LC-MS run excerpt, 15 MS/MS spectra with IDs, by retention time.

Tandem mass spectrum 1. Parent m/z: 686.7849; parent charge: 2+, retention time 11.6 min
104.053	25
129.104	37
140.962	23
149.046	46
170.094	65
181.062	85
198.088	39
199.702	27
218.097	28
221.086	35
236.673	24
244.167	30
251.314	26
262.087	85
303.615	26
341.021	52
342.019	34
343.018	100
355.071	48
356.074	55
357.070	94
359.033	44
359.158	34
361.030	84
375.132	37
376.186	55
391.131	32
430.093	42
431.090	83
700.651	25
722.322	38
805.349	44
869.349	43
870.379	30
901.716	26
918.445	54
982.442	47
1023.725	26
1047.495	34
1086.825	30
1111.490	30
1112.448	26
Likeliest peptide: NM(+15.99)EIM(+15.99)NTMNDK
Confidence: very strong
Alternative assignments: none
Calculated monoisotopic mass: 1371.5469 Da | Bonds covered: 5 of 10 | Stretches of unproven order: N1-M2, N6-M8, N9-K11
Peak annotations:
- 262.087: b2
- 376.186: y3
- 918.445: y8-64
- 982.442: y8
- 869.349: y7
- 198.088: b2-64
- 722.322: y6
- 129.104: y1-18
- 359.158: y3-17
- 391.131: b3
- 1111.490: y9
- 104.053: imm(M)

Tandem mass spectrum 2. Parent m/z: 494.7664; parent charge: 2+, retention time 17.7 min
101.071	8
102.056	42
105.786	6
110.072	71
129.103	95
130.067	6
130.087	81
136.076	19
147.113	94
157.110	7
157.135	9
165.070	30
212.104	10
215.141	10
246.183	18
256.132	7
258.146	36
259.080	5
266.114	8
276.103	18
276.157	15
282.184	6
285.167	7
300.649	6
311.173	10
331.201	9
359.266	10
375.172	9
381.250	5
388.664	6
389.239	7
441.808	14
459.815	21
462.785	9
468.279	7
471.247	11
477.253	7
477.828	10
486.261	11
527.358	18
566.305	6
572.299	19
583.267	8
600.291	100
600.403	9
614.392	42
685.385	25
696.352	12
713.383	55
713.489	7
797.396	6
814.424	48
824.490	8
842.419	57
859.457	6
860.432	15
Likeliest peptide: RQWELEK
Confidence: very strong
Alternative assignments: none
Calculated monoisotopic mass: 987.5138 Da | Bonds covered: 5 of 6 | Stretches of unproven order: R1-Q2
Peak annotations:
- 600.291: b4
- 129.103: y1-18
- 147.113: y1
- 130.087: y1-17
- 842.419: b6
- 814.424: a6
- 102.056: imm(E)
- 258.146: y2-18
- 572.299: a4
- 276.157: y2
- 696.352: b5-17
- 471.247: b3
- 101.071: imm(Q)
- 583.267: b4-17
- 389.239: y3
- 285.167: b2
- 300.649: b4^2+

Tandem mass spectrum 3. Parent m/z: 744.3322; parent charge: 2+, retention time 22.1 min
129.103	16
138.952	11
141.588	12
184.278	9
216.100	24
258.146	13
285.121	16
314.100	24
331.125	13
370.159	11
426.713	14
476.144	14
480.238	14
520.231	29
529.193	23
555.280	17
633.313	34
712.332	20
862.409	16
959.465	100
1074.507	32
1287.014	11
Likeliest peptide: (-17.03)-QSSQDPTQLDEEK
Confidence: strong
Alternative assignments: none
Calculated monoisotopic mass: 1486.6423 Da | Bonds covered: 5 of 12 | Stretches of unproven order: Q1-Q4, T7-Q8, D10-K13
Peak annotations:
- 959.465: y8
- 633.313: y5
- 1074.507: y9
- 520.231: y4
- 216.100: internal SQ
- 529.193: b5
- 555.280: internal PTQLD
- 129.103: y1-18
- 862.409: y7
- 480.238: y8^2+
- 331.125: internal SQD
- 258.146: y2-18

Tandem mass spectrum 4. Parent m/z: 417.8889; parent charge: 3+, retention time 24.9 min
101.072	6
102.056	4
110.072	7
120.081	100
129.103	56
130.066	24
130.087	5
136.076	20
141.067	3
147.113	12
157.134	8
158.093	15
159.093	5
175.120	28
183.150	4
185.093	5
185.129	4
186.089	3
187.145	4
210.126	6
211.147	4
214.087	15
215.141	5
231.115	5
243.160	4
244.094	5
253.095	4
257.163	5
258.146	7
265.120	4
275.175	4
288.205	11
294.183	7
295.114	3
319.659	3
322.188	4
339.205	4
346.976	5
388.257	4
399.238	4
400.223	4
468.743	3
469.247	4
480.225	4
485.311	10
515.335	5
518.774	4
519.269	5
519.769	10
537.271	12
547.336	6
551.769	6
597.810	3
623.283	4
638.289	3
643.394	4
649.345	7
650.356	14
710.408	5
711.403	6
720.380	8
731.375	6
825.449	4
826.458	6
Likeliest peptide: VDHQWTPLQK
Confidence: strong
Alternative assignments: none
Calculated monoisotopic mass: 1250.6408 Da | Bonds covered: 5 of 9 | Stretches of unproven order: V1-Q4, W5-T6
Peak annotations:
- 129.103: y1-18
- 147.113: y1
- 485.311: y4
- 110.072: imm(H)
- 258.146: y2-17
- 101.072: imm(Q)
- 130.087: y1-17
- 257.163: y2-18
- 159.093: imm(W)
- 243.160: y4^2+
- 275.175: y2
- 480.225: b4
- 388.257: y3

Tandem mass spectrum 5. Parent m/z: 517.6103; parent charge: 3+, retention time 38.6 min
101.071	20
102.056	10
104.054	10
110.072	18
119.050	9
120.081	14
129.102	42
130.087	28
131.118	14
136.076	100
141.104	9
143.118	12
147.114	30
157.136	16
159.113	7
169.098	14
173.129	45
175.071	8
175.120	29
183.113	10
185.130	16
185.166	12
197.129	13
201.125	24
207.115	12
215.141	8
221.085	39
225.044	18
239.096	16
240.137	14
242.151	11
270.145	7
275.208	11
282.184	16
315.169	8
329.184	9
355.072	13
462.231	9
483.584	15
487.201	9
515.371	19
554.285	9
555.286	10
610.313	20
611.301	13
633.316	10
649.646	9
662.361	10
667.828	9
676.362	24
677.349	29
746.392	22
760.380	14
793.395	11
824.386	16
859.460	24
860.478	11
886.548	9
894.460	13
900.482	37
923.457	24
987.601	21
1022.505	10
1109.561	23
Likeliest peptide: LSLQSVVM(+15.99)GSEEKK
Confidence: very strong
Alternative assignments: none
Calculated monoisotopic mass: 1549.8022 Da | Bonds covered: 8 of 13 | Stretches of unproven order: L1-S2, L3-Q4, G9-E12
Peak annotations:
- 173.129: a2
- 129.102: y1-18
- 147.114: y1
- 677.349: y6
- 130.087: y1-17
- 923.457: y8
- 201.125: b2
- 859.460: y8-64
- 1109.561: y10
- 610.313: y11-18^2+
- 101.071: imm(Q)
- 824.386: y7
- 275.208: y2
- 104.054: imm(M)
- 183.113: b2-18
- 1022.505: y9
- 555.286: y10^2+
- 102.056: imm(E)
- 329.184: internal SLQ
- 462.231: y8^2+
- 315.169: internal QSV

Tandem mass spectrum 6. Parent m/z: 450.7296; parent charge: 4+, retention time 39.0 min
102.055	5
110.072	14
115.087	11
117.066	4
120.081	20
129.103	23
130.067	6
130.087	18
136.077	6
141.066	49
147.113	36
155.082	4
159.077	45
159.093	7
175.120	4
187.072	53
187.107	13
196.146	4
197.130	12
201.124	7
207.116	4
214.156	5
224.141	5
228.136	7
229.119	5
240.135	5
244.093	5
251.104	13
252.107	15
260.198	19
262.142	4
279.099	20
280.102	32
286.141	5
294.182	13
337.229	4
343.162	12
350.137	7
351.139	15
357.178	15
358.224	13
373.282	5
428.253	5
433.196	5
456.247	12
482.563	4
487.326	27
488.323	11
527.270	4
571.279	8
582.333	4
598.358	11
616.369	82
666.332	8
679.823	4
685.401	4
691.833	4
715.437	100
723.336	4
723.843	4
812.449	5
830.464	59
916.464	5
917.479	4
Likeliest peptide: QLISGM(+15.99)THHLGWEFK
Confidence: very strong
Alternative assignments: none
Calculated monoisotopic mass: 1798.8825 Da | Bonds covered: 7 of 14 | Stretches of unproven order: Q1-I3, G5-T7, H9-L10, G11-E13
Peak annotations:
- 147.113: y1
- 129.103: y1-18
- 120.081: imm(F)
- 130.087: y1-17
- 110.072: imm(H)
- 294.182: y2
- 666.332: y5
- 159.093: imm(W)
- 916.464: y7
- 224.141: b2-18
- 214.156: a2
- 102.055: imm(E)
- 679.823: y11^2+
- 723.843: y12^2+ M+1
- 482.563: y12^3+
- 723.336: y12^2+
- 527.270: y8^2+
- 337.229: b3-18

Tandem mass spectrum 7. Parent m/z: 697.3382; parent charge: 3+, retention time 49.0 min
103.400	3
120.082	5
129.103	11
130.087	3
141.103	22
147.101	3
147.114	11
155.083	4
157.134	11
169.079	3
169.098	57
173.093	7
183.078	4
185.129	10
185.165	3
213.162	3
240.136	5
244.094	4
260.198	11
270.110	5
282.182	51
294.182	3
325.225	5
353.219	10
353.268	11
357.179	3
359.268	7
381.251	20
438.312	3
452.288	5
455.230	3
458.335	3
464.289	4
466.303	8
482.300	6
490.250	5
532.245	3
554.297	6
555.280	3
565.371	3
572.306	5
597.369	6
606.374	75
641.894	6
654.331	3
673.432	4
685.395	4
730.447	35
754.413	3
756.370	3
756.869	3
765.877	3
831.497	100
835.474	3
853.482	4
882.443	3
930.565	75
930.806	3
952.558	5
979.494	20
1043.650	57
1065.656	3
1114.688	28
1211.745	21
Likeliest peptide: EASSSVQM(+15.99)FKPPEFSQFK
Confidence: strong
Alternative assignments: none
Calculated monoisotopic mass: 2088.9826 Da | Bonds covered: 5 of 17 | Stretches of unproven order: E1-F9, P12-Q16
Peak annotations:
- 979.494: y8
- 147.114: y1
- 129.103: y1-18
- 173.093: a2
- 554.297: y9^2+
- 490.250: y8^2+
- 270.110: b3-18
- 120.082: imm(F)
- 183.078: b2-18
- 882.443: y7
- 130.087: y1-17
- 294.182: y2
- 756.869: y12-17^2+
- 756.370: y12-18^2+

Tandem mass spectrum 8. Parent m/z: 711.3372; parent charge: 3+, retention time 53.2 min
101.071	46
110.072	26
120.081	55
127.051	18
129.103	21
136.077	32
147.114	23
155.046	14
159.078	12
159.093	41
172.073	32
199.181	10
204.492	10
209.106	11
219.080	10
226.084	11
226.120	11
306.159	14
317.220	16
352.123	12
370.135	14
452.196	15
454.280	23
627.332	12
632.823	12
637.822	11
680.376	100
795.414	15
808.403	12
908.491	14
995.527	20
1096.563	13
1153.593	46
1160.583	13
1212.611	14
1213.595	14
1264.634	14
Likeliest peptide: GNQSMFWQGTSLDPEHGIK
Confidence: very strong
Alternative assignments: none
Calculated monoisotopic mass: 2130.9793 Da | Bonds covered: 9 of 18 | Stretches of unproven order: G1-N2, Q3-Q8, L12-D13, P14-E15, G17-I18
Peak annotations:
- 680.376: y6
- 120.081: imm(F)
- 1153.593: y11
- 101.071: imm(Q)
- 159.093: imm(W)
- 172.073: b2
- 110.072: imm(H)
- 454.280: y4
- 147.114: y1
- 129.103: y1-18
- 995.527: y9
- 317.220: y3
- 370.135: b4-17
- 155.046: b2-17
- 1264.634: y12-17
- 908.491: y8
- 1096.563: y10
- 159.078: internal GT
- 219.080: internal SM

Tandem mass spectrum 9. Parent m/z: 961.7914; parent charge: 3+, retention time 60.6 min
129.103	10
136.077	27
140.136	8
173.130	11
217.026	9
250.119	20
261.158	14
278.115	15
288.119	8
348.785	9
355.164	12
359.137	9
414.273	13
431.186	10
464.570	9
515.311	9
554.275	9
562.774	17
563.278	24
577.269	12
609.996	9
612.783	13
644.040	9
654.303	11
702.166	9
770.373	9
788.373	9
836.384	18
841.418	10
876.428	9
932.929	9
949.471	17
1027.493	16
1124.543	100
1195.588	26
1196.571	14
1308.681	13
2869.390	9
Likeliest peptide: NYSDKDIIGM(+15.99)ATYSIAPGEAAQYFNK
Confidence: strong
Alternative assignments: none
Calculated monoisotopic mass: 2882.3433 Da | Bonds covered: 11 of 25 | Stretches of unproven order: N1-Y2, S3-I7, G9-M10, T12-S14, G18-E19, A20-F24, N25-K26
Peak annotations:
- 1124.543: y10
- 136.077: imm(Y)
- 1195.588: y11
- 250.119: a2
- 836.384: b7
- 949.471: b8
- 562.774: y10^2+
- 1027.493: y9
- 278.115: b2
- 261.158: y2
- 1308.681: y12
- 612.783: b11^2+
- 577.269: b10^2+
- 355.164: internal APGE
- 654.303: b12-18^2+
- 129.103: y1-18
- 841.418: y7

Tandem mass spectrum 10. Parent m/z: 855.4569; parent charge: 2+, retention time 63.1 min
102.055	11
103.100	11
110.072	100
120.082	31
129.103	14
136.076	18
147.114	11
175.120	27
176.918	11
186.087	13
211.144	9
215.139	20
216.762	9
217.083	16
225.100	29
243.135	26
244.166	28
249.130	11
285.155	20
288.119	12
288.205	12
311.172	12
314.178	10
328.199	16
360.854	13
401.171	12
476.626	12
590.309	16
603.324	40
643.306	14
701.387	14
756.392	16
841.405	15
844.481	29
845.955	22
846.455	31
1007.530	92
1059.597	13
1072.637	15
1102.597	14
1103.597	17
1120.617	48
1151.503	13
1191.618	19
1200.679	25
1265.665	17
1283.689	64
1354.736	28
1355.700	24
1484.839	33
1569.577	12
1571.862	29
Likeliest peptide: GLNAAYIYQIGLNGSR
Confidence: strong
Alternative assignments: none
Calculated monoisotopic mass: 1708.8897 Da | Bonds covered: 8 of 15 | Stretches of unproven order: G1-N3, Q9-I10, G11-S15
Peak annotations:
- 1007.530: y9
- 1283.689: y11
- 1120.617: y10
- 603.324: y6
- 846.455: precursor-18^2+
- 844.481: y8
- 1354.736: y12
- 175.120: y1
- 285.155: b3
- 136.076: imm(Y)
- 1103.597: y10-17
- 1265.665: y11-18
- 1102.597: y10-18

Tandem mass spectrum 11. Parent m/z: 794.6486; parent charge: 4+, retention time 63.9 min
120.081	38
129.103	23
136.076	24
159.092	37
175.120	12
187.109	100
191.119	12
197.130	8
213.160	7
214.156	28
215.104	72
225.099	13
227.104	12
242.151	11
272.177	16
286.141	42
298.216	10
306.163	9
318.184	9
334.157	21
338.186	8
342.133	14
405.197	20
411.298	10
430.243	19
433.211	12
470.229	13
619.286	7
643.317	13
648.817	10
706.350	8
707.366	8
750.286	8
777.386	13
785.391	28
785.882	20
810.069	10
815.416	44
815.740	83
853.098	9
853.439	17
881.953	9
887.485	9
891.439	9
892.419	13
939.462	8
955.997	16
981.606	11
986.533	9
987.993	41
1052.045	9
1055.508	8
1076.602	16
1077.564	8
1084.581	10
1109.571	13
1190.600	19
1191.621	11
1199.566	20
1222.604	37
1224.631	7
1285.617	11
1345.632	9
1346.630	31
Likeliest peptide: DVAFWLPEDKPDIHQVHENDLM(+15.99)EIIR
Confidence: strong
Alternative assignments: none
Calculated monoisotopic mass: 3174.5444 Da | Bonds covered: 11 of 25 | Stretches of unproven order: D1-V2, P7-D9, I13-V16, H17-I25
Peak annotations:
- 187.109: a2
- 215.104: b2
- 286.141: b3
- 987.993: y16^2+
- 120.081: imm(F)
- 159.092: imm(W)
- 1222.604: y20^2+
- 334.157: internal FW
- 405.197: internal AFW
- 1190.600: y20-64^2+
- 853.439: y21^3+ M+1
- 955.997: y16-64^2+
- 342.133: internal PED
- 470.229: internal PEDK
- 643.317: y10^2+
- 227.104: internal PE
- 175.120: y1
- 433.211: b4
- 1285.617: y10
- 853.098: y21^3+
- 318.184: internal VAF
- 1052.045: y17^2+
- 306.163: internal FW-28
- 881.953: y14^2+
- 939.462: y15^2+
- 619.286: b5

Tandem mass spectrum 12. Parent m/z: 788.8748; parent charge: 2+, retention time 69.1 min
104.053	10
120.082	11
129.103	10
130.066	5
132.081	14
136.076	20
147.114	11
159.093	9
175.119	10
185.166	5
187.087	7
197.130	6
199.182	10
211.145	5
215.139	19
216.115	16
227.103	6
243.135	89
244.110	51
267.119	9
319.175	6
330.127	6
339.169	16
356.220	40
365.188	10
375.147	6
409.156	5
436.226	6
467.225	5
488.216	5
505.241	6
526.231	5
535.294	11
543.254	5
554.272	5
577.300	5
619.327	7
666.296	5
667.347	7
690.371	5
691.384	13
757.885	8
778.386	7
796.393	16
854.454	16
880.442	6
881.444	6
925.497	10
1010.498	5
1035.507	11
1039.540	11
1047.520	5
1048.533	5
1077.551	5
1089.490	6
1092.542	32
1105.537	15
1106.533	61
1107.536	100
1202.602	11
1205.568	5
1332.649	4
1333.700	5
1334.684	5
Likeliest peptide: GWMYNAYGVVASMK
Confidence: very strong
Alternative assignments: none
Calculated monoisotopic mass: 1575.7214 Da | Bonds covered: 10 of 13 | Stretches of unproven order: G1-W2, G8-V9, S12-M13
Peak annotations:
- 244.110: b2
- 136.076: imm(Y)
- 216.115: a2
- 854.454: y8
- 691.384: y7
- 1039.540: y10
- 147.114: y1
- 535.294: y5
- 1202.602: y11
- 129.103: y1-18
- 925.497: y9
- 365.188: y3
- 104.053: imm(M)
- 159.093: imm(W)
- 436.226: y4
- 375.147: b3
- 409.156: internal MYN
Probable co-eluting peptide: LELIPENFIGEGSR (2+), giving y1 175.119, b2 243.135, y3 319.175, b3 356.220, y5 505.241, y10 1105.537

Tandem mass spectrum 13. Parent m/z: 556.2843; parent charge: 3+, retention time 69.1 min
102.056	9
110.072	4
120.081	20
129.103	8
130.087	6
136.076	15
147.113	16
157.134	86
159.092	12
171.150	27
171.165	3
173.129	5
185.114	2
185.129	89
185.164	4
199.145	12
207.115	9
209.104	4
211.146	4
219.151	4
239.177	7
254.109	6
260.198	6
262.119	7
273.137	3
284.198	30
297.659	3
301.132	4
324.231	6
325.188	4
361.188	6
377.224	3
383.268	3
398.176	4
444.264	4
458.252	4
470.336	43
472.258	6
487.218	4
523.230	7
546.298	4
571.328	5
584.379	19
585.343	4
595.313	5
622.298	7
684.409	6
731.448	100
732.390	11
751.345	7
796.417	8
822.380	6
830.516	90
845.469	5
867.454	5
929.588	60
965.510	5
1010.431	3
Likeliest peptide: AHQEGVEALWNWVK
Confidence: strong
Alternative assignments: none
Calculated monoisotopic mass: 1665.8263 Da | Bonds covered: 8 of 13 | Stretches of unproven order: A1-H2, Q3-G5, N11-V13
Peak annotations:
- 147.113: y1
- 159.092: imm(W)
- 732.390: y5
- 102.056: imm(E)
- 129.103: y1-18
- 262.119: b5^2+
- 622.298: b6
- 751.345: b7
- 523.230: b5
- 822.380: b8
- 130.087: y1-17
- 845.469: y6
- 110.072: imm(H)
- 546.298: y4
- 209.104: b2

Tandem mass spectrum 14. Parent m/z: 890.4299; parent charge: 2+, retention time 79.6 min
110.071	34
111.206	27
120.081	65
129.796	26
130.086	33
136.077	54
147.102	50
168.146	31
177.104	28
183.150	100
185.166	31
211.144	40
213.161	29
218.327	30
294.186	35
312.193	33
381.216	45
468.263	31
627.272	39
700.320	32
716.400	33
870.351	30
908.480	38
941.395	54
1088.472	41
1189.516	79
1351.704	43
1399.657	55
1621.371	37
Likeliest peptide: (-17.03)-QGVLPLTFANESDYDK
Confidence: strong
Alternative assignments: none
Calculated monoisotopic mass: 1778.8363 Da | Bonds covered: 6 of 15 | Stretches of unproven order: Q1-L4, P5-L6, N10-E11, S12-K16
Peak annotations:
- 1189.516: y10
- 120.081: imm(F)
- 1399.657: y12
- 136.077: imm(Y)
- 941.395: y8
- 381.216: b4
- 1088.472: y9
- 627.272: y5
- 294.186: internal PLT-18
- 312.193: internal PLT
- 130.086: y1-17
- 700.320: y12^2+
- 185.166: internal VL-28
- 870.351: y7
- 213.161: internal VL

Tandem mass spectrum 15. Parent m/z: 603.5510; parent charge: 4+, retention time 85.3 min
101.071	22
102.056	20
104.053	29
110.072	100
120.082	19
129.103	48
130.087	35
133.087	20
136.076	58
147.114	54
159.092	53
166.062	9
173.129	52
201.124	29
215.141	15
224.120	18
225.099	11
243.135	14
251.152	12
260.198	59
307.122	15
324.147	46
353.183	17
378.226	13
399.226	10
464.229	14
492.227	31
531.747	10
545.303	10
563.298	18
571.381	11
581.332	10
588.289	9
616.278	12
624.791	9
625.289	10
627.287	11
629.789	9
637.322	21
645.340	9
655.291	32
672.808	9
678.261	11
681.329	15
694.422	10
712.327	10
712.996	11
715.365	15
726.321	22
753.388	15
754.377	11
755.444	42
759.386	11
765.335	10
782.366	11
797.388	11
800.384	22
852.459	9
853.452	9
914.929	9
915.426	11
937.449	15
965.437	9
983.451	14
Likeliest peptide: WHLEDTLSHELIHYFDDLK
Confidence: very strong
Alternative assignments: none
Calculated monoisotopic mass: 2410.1594 Da | Bonds covered: 9 of 18 | Stretches of unproven order: W1-H2, L3-S8, H9-E10, F15-D17
Peak annotations:
- 110.072: imm(H)
- 260.198: y2
- 136.076: imm(Y)
- 147.114: y1
- 159.092: imm(W)
- 173.129: internal LS-28
- 129.103: y1-18
- 324.147: b2
- 130.087: y1-17
- 201.124: internal LS
- 800.384: y6
- 637.322: y5
- 102.056: imm(E)
- 120.082: imm(F)
- 937.449: y7
- 715.365: y11^2+
- 681.329: b11^2+
- 215.141: internal TL
- 243.135: internal LE
- 251.152: internal HL
- 225.099: internal SH
- 782.366: y6-18
- 797.388: b13-18^2+
- 915.426: y15-17^2+ M+1
- 625.289: b10^2+ M+1
- 624.791: b10^2+
- 914.929: y15-17^2+

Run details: Sample from Saccharomyces cerevisiae. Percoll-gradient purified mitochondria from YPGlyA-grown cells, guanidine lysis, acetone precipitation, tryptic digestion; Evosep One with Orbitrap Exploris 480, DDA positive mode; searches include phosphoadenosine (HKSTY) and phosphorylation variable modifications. Protein cleavage by trypsin. How were the ions fragmented? By HCD.